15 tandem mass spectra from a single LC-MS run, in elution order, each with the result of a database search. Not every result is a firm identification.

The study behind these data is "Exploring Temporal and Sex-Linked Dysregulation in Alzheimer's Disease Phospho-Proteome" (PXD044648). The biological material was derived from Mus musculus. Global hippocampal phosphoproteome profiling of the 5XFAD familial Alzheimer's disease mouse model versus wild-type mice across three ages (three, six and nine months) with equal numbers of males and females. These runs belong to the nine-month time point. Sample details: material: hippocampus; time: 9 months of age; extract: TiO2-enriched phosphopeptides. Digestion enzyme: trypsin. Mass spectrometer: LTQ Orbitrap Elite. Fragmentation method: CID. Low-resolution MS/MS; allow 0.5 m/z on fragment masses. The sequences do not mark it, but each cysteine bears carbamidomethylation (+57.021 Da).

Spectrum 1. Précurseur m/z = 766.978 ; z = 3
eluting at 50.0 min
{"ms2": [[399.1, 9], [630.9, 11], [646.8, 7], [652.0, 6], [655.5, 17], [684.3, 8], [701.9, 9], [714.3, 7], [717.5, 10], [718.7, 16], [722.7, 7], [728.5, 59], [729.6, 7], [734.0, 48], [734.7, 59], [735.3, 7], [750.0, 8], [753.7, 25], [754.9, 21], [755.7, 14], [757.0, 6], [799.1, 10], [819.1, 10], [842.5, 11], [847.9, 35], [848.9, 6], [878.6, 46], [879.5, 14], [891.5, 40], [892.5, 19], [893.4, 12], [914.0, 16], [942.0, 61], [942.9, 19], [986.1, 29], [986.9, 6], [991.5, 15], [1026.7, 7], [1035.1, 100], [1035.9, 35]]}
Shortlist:
#1 TESVTSGPLS(+79.97)PEGS(+79.97)PSKS(+79.97)PSK [40%]
#2 TESVTSGPLS(+79.97)PEGSPSKS(+79.97)PS(+79.97)K [10%]
#3 TESVTSGPLS(+79.97)PEGSPS(+79.97)KS(+79.97)PSK [10%]
#4 TESVTSGPLS(+79.97)PEGS(+79.97)PSKSPS(+79.97)K [10%]
The fragments leave the site open.
Fragment assignments (top candidate):
mz,ion
1035.1,y19 2+
942.0,y17 2+
734.7,p-H3PO4 3+
891.5,y16 2+
847.9,y15 2+
986.1,y19-H3PO4 2+
991.5,y18 2+
842.5,y16-H3PO4 2+
630.9,y11 2+
819.1,y14 2+
799.1,y15-H3PO4 2+
399.1,b4-H2O
714.3,y12 2+

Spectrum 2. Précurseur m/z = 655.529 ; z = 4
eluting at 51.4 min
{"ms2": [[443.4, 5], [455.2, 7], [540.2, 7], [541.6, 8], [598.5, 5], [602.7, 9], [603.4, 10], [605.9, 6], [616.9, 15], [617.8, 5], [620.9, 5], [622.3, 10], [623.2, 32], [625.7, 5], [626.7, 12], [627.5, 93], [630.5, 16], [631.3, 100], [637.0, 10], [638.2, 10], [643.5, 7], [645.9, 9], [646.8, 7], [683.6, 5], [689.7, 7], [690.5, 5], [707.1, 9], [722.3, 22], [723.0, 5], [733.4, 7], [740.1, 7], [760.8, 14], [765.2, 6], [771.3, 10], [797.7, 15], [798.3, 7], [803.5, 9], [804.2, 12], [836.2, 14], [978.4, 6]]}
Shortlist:
#1 S(+79.97)SSEGGDAGNDTRNTTADLQKAGEGT [30%]
Fragment assignments:
mz,ion
631.3,p-H3PO4 4+
722.3,y14-H2O 2+
771.3,b8
803.5,y8

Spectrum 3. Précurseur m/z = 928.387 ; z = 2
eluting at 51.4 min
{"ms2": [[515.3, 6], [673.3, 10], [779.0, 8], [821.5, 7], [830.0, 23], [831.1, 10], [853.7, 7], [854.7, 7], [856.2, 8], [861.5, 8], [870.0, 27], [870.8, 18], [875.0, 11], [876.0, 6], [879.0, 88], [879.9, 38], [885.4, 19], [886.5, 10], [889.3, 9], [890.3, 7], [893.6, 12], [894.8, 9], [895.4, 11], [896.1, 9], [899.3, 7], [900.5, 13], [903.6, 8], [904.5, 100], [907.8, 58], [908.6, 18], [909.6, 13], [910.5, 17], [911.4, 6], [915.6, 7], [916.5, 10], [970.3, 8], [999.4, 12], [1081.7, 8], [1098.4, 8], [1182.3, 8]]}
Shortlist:
#1 S(+79.97)HSS(+79.97)PSLNPDASPVTAK isolated at M+1 [25%]
#2 S(+79.97)HSSPS(+79.97)LNPDASPVTAK isolated at M+1 [10%]
#3 SHS(+79.97)S(+79.97)PSLNPDASPVTAK isolated at M+1 [5%]
#4 S(+79.97)HS(+79.97)SPSLNPDASPVTAK isolated at M+1 [5%]
The fragments leave the site open.
Fragment assignments (top candidate):
mz,ion
879.0,p-H3PO4 2+
885.4,y9
999.4,y10
673.3,y7
886.5,y9 isotope
970.3,b8
856.2,b7
1182.3,b10
515.3,y5

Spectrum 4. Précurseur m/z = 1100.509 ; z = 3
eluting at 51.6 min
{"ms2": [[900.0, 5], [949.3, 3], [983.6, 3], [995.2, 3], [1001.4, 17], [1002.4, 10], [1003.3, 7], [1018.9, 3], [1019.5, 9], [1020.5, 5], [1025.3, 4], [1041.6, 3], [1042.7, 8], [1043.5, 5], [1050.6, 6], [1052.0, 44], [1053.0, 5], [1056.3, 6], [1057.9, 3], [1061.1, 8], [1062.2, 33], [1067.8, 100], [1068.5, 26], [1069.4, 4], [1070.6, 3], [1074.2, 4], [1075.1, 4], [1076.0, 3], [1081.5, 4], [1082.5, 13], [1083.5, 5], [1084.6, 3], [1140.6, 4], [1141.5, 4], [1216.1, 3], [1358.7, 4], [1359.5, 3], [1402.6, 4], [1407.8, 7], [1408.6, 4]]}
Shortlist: no reliable match

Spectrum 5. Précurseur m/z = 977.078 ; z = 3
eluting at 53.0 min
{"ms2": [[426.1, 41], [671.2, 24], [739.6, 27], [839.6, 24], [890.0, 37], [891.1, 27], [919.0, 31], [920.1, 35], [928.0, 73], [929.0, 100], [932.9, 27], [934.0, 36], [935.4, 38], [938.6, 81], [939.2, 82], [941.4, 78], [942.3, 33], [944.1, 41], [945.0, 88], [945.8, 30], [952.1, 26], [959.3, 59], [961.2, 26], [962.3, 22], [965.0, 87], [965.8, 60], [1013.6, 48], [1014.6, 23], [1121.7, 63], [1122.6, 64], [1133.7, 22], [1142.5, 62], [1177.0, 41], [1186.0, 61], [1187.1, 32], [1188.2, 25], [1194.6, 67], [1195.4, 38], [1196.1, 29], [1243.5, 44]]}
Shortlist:
#1 QSDLDESESCTAEDGATSRPLSS(+79.97)PPGR [55%]
#2 QSDLDESESCTAEDGATSRPLS(+79.97)SPPGR [15%]
#3 QSDLDESESCTAEDGATS(+79.97)RPLSSPPGR [15%]
#4 QSDLDESESCTAEDGAT(+79.97)SRPLSSPPGR [5%]
The fragments leave the site open.
Fragment assignments (top candidate):
mz,ion
1121.7,y21 2+
1186.0,y22 2+
1013.6,y19 2+
1243.5,y23 2+
426.1,y4
890.0,y17 2+ or b17-H2O 2+
739.6,y14 2+
961.2,y18-H2O 2+ or y18-NH3 2+
671.2,b6-NH3
839.6,y16 2+ or b16-H2O 2+
1133.7,y10

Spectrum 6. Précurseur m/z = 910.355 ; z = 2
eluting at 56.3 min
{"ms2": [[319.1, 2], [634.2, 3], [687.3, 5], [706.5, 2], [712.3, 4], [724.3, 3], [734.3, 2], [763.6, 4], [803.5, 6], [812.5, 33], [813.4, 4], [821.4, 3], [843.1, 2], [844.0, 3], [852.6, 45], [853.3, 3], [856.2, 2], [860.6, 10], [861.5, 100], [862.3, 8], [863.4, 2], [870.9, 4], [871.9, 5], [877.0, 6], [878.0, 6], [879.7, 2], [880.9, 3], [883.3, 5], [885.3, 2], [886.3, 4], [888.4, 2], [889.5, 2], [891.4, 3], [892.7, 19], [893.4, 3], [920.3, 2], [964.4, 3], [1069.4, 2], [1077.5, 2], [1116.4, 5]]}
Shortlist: unidentified

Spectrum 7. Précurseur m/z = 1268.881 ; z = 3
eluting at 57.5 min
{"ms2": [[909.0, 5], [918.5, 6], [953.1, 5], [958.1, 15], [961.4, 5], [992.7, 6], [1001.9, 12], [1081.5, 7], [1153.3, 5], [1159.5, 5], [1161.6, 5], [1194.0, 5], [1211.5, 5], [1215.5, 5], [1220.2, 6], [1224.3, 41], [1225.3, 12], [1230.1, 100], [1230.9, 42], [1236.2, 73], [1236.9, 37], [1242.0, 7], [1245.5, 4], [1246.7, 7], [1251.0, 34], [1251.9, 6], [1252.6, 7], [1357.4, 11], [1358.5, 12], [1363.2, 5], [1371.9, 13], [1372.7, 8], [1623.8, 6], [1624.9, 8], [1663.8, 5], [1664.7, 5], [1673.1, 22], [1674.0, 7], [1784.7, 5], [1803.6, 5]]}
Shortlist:
#1 ETTQPETCDGHGCETVSPSNSATPVSLGVQS(+79.97)PEHK isolated at M+1 [65%]
#2 ETTQPETCDGHGCETVSPSNSAT(+79.97)PVSLGVQSPEHK isolated at M+1 [10%]
#3 ETTQPETCDGHGCETVSPSNSATPVS(+79.97)LGVQSPEHK isolated at M+1 [5%]
The fragments leave the site open.
Fragment assignments (top candidate):
mz,ion
1236.2,p-H3PO4 3+
1224.3,b23 2+
1673.1,y31 2+
958.1,y18 2+
1371.9,y26 2+
1001.9,y19 2+ or y20-H3PO4 2+
1357.4,y12 or b26-NH3 2+
1623.8,y31-H3PO4 2+
1784.7,b16-H2O
961.4,y8
1663.8,y31-H2O 2+
1161.6,y10

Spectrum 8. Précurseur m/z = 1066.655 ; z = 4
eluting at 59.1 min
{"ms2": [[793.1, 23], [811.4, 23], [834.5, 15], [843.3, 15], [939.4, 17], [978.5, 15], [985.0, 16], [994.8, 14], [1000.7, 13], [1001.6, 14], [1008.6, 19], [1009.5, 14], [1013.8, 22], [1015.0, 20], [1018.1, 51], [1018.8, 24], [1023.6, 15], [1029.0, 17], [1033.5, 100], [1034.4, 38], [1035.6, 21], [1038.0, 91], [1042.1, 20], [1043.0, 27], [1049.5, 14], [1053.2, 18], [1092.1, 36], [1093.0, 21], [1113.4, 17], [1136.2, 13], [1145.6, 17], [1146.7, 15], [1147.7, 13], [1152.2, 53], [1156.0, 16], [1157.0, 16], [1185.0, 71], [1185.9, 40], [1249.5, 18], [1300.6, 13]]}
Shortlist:
#1 FTGYQTIQQQS(+79.97)SSETEGEGGNTADAS(+79.97)S(+79.97)EEEGDRVEDGK [10%]
#2 FTGYQTIQQQSSS(+79.97)ETEGEGGNTADAS(+79.97)S(+79.97)EEEGDRVEDGK [10%]
#3 FTGYQTIQQQSS(+79.97)SETEGEGGNTADAS(+79.97)S(+79.97)EEEGDRVEDGK [10%]
The fragments leave the site open.
Fragment assignments (top candidate):
mz,ion
1185.0,y22 2+
1152.2,y31 3+
1092.1,y20 2+
1043.0,y20-H3PO4 2+
811.4,b7
1249.5,y23 2+
939.4,b8
1049.5,b9-H2O or b20-H3PO4 2+
1136.2,y22-H3PO4 2+

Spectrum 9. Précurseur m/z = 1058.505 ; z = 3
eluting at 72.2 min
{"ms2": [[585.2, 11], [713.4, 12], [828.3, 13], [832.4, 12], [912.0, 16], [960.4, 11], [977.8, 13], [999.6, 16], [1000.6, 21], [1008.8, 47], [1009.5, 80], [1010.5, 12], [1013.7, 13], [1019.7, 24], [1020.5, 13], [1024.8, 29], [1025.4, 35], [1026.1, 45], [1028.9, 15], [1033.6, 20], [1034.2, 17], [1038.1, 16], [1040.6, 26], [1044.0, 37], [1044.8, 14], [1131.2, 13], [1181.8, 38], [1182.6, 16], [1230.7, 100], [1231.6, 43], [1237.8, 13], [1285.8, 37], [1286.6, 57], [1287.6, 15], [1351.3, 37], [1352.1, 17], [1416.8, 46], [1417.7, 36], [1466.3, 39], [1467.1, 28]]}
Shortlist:
#1 LQVMIQPSEDIVRPENGPEQPQAGS(+79.97)SASK isolated at M+1 [25%]
#2 LQVMIQPSEDIVRPENGPEQPQAGSSAS(+79.97)K isolated at M+1 [25%]
#3 LQVMIQPSEDIVRPENGPEQPQAGSS(+79.97)ASK isolated at M+1 [20%]
#4 LQVMIQPSEDIVRPEN(+0.98)GPEQPQAGSS(+79.97)ASK [15%]
Fragment assignments (top candidate):
mz,ion
1230.7,y23 2+
1416.8,y26 2+ or y27-H3PO4 2+
1026.1,b9
1466.3,y27 2+
1181.8,y22 2+
1351.3,y25 2+
1025.4,p-H3PO4 3+
1024.8,y20-H3PO4 2+
912.0,y9
1131.2,b20 2+
977.8,y27 3+
713.4,b6
832.4,y16 2+
585.2,b5 or y11 2+

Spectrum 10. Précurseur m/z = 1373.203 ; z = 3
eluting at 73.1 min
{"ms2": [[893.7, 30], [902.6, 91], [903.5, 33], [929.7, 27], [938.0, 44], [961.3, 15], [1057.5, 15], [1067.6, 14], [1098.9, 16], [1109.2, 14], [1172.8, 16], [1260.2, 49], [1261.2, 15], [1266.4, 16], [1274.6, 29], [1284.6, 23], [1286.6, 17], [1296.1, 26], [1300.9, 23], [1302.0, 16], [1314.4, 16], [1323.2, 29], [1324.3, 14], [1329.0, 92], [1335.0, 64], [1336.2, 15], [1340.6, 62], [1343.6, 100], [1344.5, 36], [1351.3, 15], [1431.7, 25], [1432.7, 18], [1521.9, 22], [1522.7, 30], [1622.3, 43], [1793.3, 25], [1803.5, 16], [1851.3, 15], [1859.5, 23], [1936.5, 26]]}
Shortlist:
#1 AASGITNQMSIDELS(+79.97)PCEEEAPSS(+79.97)PAEDEHNQNGNLD isolated at M+1 [50%]
#2 AASGITNQMSIDELS(+79.97)PCEEEAPSS(+79.97)PAEDEHNQN(+0.98)GNLD [10%]
#3 AASGITN(+0.98)QMSIDELS(+79.97)PCEEEAPSS(+79.97)PAEDEHNQNGNLD [10%]
#4 AASGITNQMSIDELS(+79.97)PCEEEAPS(+79.97)SPAEDEHNQNGNLD isolated at M+1 [10%]
Fragment assignments (top candidate):
mz,ion
1343.6,y23 2+
902.6,y16 2+
1340.6,p-H3PO4 3+
1260.2,y22 2+
938.0,y17 2+
1622.3,y28 2+
1793.3,b32 2+
1431.7,b14
1859.5,y32 2+
1284.6,y11
1521.9,y26 2+
1266.4,y11-H2O
1803.5,y16
1351.3,y24-H3PO4 2+
961.3,b10
1057.5,b19 2+ or b11-NH3

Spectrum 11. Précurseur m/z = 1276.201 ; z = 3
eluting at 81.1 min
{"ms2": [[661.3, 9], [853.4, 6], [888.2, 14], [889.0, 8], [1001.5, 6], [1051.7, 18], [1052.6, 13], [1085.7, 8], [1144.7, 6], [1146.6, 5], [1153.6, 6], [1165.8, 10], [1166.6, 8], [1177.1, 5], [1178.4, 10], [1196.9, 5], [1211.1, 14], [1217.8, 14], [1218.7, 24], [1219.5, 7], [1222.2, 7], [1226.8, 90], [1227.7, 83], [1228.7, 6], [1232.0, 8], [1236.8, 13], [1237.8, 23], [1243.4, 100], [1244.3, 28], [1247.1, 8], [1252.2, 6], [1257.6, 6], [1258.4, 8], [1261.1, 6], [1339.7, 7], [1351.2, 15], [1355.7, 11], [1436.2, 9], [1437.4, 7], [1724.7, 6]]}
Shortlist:
#1 ASPASGHQLSDQEEADHGRGY(+79.97)EGDSSSGSGRSWGER [35%]
#2 GAEQDNPNQYSWGENYAASSGLMSTS(+79.97)PELCPTQR isolated at M+1 [15%]
Fragment assignments (top candidate):
mz,ion
1051.7,b11
888.2,b25 3+
1052.6,b11 isotope
1165.8,y11
1166.6,y11 isotope

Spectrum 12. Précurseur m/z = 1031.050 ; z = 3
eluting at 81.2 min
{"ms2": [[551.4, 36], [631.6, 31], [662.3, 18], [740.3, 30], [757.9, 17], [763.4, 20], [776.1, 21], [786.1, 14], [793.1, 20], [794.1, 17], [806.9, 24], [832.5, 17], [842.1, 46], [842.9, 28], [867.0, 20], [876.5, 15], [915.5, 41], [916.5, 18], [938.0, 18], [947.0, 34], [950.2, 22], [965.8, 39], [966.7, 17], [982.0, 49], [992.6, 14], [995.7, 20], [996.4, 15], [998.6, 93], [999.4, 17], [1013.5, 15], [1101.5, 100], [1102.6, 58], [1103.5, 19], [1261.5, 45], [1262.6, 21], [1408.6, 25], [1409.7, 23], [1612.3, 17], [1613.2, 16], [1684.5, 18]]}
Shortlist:
#1 ATDS(+79.97)HS(+79.97)DS(+79.97)EEELAAFCPQLDDSTVAR [35%]
#2 AT(+79.97)DSHS(+79.97)DS(+79.97)EEELAAFCPQLDDSTVAR [20%]
#3 AT(+79.97)DS(+79.97)HSDS(+79.97)EEELAAFCPQLDDSTVAR [20%]
#4 AT(+79.97)DS(+79.97)HS(+79.97)DSEEELAAFCPQLDDSTVAR [15%]
The fragments leave the site open.
Fragment assignments (top candidate):
mz,ion
1101.5,y10
998.6,p-H3PO4 3+
1102.6,y10 isotope
842.1,b14 2+
1261.5,y11
915.5,b15 2+
551.4,y10 2+
947.0,b16-H3PO4 2+
631.6,y11 2+
740.3,y13 2+
1408.6,y12
806.9,b13 2+
1409.7,y12 isotope
776.1,y14 2+ or b7-H3PO4
1262.6,y11 isotope
763.4,y7
867.0,b15-H3PO4 2+
793.1,b14-H3PO4 2+
995.7,b16 2+ or b17-H3PO4 2+
757.9,b13-H3PO4 2+
832.5,y15 2+
1612.3,b13
1613.2,b13 isotope
876.5,y8

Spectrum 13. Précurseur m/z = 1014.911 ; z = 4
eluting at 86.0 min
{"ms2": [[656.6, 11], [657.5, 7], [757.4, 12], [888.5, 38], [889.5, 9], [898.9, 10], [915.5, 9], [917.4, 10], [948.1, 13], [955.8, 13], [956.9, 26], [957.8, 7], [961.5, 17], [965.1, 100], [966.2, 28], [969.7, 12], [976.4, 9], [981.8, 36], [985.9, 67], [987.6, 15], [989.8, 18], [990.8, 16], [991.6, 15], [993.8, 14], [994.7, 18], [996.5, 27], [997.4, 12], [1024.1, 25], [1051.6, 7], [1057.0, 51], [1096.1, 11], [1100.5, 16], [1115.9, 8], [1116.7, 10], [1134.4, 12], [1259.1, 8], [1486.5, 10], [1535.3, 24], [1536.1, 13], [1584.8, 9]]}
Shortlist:
#1 IDEPNT(+79.97)PYHNMIGDDEDAYSDS(+79.97)EGNEVMTPDILAK isolated at M+1 [20%]
#2 IDEPNT(+79.97)PYHNMIGDDEDAYS(+79.97)DSEGNEVMTPDILAK isolated at M+1 [20%]
#3 IDEPNTPYHNMIGDDEDAYS(+79.97)DS(+79.97)EGNEVMTPDILAK isolated at M+1 [10%]
The fragments leave the site open.
Fragment assignments (top candidate):
mz,ion
888.5,y8
1535.3,b26 2+
961.5,b16 2+ or y18-H3PO4 2+
987.6,y9
757.4,y7
656.6,y6
1116.7,y10
1486.5,b26-H3PO4 2+
1584.8,b27 2+
889.5,y8 isotope

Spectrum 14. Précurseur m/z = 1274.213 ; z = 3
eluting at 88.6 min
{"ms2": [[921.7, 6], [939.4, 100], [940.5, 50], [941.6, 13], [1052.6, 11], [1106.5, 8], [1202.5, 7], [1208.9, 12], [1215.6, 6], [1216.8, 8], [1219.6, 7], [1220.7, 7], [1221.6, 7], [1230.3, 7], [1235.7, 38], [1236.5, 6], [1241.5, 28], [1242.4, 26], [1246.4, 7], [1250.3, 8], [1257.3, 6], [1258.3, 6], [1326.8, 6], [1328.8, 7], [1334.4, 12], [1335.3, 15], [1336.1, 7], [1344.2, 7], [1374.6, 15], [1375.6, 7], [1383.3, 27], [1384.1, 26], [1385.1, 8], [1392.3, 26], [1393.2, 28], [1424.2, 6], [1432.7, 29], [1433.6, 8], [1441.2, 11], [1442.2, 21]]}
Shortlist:
#1 GHDLSPLASDILTNTS(+79.97)GS(+79.97)M(+15.99)DEGDDYLPPTTPAVEK isolated at M+1 [5%]
#2 GHDLS(+79.97)PLASDILTNTSGS(+79.97)M(+15.99)DEGDDYLPPTTPAVEK isolated at M+1 [5%]
#3 GHDLS(+79.97)PLASDILTNTS(+79.97)GSM(+15.99)DEGDDYLPPTTPAVEK isolated at M+1 [5%]
#4 GHDLS(+79.97)PLAS(+79.97)DILTNTSGSM(+15.99)DEGDDYLPPTTPAVEK isolated at M+1 [5%]
The fragments leave the site open.
Fragment assignments (top candidate):
mz,ion
939.4,y9
940.5,y9 isotope
1392.3,b26-H3PO4 2+
1441.2,b26 2+
1052.6,y10
1106.5,b11
1219.6,b12
1220.7,b12 isotope
1215.6,y11

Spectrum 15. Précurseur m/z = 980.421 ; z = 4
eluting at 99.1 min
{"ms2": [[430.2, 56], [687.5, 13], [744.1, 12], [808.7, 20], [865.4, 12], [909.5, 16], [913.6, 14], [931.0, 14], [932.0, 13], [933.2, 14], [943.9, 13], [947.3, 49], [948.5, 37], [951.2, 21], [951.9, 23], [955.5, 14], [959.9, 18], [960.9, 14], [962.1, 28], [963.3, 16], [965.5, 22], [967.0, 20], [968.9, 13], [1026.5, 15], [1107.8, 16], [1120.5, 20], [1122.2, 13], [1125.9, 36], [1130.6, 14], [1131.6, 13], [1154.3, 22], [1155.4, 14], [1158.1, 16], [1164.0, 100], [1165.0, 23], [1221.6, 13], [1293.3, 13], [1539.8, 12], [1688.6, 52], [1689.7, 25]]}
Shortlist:
#1 RPPGDVLETFNFLENADDS(+79.97)DEEENDM(+15.99)IEGIPEGK isolated at M+1 [75%]
#2 RPPGDVLETFNFLENADDS(+79.97)DEEEN(+0.98)DM(+15.99)IEGIPEGK [10%]
A deamidated peptide is hard to tell from a heavier isotope of the unmodified one.
Fragment assignments (top candidate):
mz,ion
430.2,y4
1688.6,b29 2+
965.5,b9
808.7,b14 2+
1221.6,b21 2+
687.5,b12 2+
744.1,b13 2+
865.4,b15 2+